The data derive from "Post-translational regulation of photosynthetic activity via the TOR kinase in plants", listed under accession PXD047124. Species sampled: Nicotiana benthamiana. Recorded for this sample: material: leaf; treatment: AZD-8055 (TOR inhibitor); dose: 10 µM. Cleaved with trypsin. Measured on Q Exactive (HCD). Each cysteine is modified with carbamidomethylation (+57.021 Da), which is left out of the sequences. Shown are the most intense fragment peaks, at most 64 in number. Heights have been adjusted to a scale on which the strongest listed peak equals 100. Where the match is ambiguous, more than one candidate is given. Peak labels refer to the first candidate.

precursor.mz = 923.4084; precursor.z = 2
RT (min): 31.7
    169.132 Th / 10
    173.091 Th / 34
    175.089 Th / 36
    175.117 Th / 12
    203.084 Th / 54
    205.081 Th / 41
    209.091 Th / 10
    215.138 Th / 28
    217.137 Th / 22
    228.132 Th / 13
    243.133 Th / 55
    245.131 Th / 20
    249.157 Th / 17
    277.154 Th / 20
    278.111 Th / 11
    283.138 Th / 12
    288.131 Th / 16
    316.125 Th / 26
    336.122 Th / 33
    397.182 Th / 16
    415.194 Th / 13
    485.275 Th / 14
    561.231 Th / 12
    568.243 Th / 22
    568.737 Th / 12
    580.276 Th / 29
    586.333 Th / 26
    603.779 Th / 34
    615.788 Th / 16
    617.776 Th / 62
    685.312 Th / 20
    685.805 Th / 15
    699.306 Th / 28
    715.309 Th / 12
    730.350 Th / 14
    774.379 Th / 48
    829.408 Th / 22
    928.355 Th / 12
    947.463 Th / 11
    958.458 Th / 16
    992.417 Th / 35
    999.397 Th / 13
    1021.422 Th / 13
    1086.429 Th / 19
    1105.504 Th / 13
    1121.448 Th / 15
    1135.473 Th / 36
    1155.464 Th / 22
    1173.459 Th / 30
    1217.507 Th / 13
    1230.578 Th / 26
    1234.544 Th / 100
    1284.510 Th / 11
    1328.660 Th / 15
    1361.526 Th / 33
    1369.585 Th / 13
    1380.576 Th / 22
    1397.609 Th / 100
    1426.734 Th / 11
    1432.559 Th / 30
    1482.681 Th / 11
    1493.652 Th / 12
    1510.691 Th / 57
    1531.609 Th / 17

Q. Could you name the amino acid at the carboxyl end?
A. D = aspartate.

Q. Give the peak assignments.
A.
| m/z | ion |
|---|---|
| 205.081 | y2 |
| 336.122 | y3 |
| 243.133 | b2 |
| 1135.473 | b9 |
| 568.243 | b9++ |
| 1234.544 | b10 |
| 617.776 | b10++ |
| 1397.609 | b11 |
| 699.306 | b11++ |
| 1510.691 | b12 |
| 1217.507 | b10-NH3 |
| 1380.576 | b11-NH3 |
| 1493.652 | b12-NH3 |
| 215.138 | a2 |

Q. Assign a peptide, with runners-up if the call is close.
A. LEYNYNSHNVYIMAD, very high, 99%

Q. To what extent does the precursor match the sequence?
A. Computed m/z 923.4093, giving -0.9 ppm error.

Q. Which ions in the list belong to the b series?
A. b2, b9, b10, b11 and b12.

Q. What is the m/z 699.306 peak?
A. m/z 699.306: b11++, the first 11 residues (LEYNYNSHNVY), charge 2+.

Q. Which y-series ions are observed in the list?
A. y2 and y3.